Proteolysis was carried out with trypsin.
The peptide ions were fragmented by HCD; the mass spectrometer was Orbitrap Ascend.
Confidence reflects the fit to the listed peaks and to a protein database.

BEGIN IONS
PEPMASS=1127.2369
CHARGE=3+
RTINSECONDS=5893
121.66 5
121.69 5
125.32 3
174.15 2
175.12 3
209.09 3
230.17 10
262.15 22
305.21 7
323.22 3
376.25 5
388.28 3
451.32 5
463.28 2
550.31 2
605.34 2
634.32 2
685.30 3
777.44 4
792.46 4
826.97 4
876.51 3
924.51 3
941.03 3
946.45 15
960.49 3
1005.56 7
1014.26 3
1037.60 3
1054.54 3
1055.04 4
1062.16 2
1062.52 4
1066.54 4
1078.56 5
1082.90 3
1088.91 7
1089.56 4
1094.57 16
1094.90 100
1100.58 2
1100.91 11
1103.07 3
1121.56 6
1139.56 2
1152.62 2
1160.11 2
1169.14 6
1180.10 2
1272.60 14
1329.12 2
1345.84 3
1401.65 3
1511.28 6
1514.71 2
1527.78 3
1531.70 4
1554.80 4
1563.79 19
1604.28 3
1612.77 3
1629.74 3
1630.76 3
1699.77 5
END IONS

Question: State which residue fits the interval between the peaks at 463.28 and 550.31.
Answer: Between the peaks lies a gap of 87.03, matching serine (S), for which the residue mass is 87.03.

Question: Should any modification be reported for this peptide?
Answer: Yes. Mods: a TMTpro tag on the N-terminus, a TMTpro tag on K9 and phosphorylation on S10.

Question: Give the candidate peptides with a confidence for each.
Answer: (tmtpro)-ASSLNFLNK(tmtpro)S(ph)VEEPTQPGGTGLSDSR [firm, 99%]

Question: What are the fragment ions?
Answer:
m/z 175.12: y1
m/z 262.15: y2
m/z 305.21: intact tag
m/z 376.25: b1
m/z 463.28: b2
m/z 550.31: b3
m/z 634.32: y6
m/z 777.44: b5
m/z 792.46: b9^2+
m/z 826.97: b10-H3PO4^2+
m/z 876.51: b11-H3PO4^2+
m/z 924.51: b6
m/z 941.03: b12-H3PO4^2+
m/z 946.45: y10
m/z 1005.56: b13-H3PO4^2+
m/z 1037.60: b7
m/z 1054.54: b13^2+
m/z 1055.04: b13^2+ isotope
m/z 1094.57: prec-H3PO4^3+
m/z 1103.07: b14^2+
m/z 1121.56: prec-NH3^3+
m/z 1272.60: y13
m/z 1401.65: y14
m/z 1629.74: y16